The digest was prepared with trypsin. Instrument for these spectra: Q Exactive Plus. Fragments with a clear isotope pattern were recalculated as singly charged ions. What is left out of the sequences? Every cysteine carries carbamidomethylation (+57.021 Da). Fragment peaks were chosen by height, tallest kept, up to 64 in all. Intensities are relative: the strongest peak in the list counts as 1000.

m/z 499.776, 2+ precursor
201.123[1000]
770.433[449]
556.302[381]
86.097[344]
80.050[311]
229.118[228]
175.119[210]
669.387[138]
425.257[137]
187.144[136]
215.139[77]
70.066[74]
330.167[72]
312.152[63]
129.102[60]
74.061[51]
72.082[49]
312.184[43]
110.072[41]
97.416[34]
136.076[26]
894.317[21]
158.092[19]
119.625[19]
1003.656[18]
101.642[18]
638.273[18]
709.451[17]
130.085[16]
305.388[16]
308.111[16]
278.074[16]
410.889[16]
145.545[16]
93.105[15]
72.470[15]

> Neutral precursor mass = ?
Evaluating 2 × (m/z − 1.00728) gives 997.537 Da.

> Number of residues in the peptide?
8 amino acid residues.

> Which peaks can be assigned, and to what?
201.123: a2+
770.433: y6+
556.302: y4+
86.097: immonium L/I
229.118: b2+
175.119: y1+
669.387: y5+
425.257: y3+
187.144: IT-CO internal
215.139: IT internal
330.167: b3+
312.152: b3-H2O+
74.061: immonium T
110.072: immonium H
158.092: y1-NH3+

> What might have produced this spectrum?
DITLMIHR
P(correct): 0.99

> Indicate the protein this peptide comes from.
Heat-shock protein Hsp21 (hsp21, A0A060HNM8), residues 52 to 59.

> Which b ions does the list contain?
b2 and b3.

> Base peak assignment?
m/z 201.123 represents a2+, namely the first 2 residues (DI), charge 1+, minus CO.